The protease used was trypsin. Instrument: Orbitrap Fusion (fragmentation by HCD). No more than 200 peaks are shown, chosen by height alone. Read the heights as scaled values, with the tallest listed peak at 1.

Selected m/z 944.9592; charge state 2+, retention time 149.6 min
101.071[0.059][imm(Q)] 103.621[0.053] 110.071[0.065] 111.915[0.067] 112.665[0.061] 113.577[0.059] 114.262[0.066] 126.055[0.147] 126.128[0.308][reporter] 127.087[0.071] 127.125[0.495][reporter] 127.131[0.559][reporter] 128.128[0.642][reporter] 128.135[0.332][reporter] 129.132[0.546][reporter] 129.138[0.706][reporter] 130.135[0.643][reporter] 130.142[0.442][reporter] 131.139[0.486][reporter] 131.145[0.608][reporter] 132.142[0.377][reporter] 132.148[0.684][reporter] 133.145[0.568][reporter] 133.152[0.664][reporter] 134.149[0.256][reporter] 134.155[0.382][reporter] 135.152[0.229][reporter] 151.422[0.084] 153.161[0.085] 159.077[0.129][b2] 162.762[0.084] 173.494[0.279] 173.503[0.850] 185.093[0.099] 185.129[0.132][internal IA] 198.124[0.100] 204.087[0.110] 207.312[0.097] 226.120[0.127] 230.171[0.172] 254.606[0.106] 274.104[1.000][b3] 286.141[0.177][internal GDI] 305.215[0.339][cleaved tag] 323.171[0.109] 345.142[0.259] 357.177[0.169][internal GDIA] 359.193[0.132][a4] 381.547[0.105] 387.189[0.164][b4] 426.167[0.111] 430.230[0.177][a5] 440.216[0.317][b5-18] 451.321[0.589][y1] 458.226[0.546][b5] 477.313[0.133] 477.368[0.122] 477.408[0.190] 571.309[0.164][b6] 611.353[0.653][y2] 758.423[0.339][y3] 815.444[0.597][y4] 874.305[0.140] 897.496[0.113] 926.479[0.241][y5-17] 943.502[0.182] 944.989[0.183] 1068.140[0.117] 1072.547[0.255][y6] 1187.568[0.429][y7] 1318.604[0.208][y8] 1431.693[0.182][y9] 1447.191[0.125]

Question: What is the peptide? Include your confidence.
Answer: TGDIALMDEQGFC[+57.0215]K[+304.2071] (99%)